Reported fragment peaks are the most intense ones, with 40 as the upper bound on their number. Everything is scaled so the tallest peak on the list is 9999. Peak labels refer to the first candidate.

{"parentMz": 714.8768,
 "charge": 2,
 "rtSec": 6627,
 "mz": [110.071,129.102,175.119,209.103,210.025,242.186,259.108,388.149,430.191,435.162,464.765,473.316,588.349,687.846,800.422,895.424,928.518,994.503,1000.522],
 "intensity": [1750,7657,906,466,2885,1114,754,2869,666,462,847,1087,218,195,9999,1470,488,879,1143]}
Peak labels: 175.119 y1, 473.316 y4, 588.349 y5, 800.422 y7, 928.518 y8, 464.765 y8++, 259.108 b2, 388.149 b3, 242.186 int(LK), 430.191 int(DDAK)
Candidate: [Gln->pyro-Glu]-QFELKPDDAKVR
Confidence: secure, 99%
PTMs: cyclisation to pyroglutamate on the N-terminus
Chemical formula: C64H101N17O20
Calculated mass: 1427.7409 Da
Precursor error: -1.3 ppm
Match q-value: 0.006
Species: Pseudomonas putida
Precursor neutral mass: 1427.739 Da
Order not shown by the fragments: Q1-F2, P6-D7, A9-V11

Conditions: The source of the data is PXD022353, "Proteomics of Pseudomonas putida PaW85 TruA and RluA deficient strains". The sample material stems from Pseudomonas putida KT2440. Sample conditions: strain: PaW85 (KT2440 isogenic); material: whole cells; genotype: truA deletion; medium: M9 glucose + casamino acids; time: mid-log phase. The digest was prepared with trypsin. Recorded on LTQ Orbitrap XL.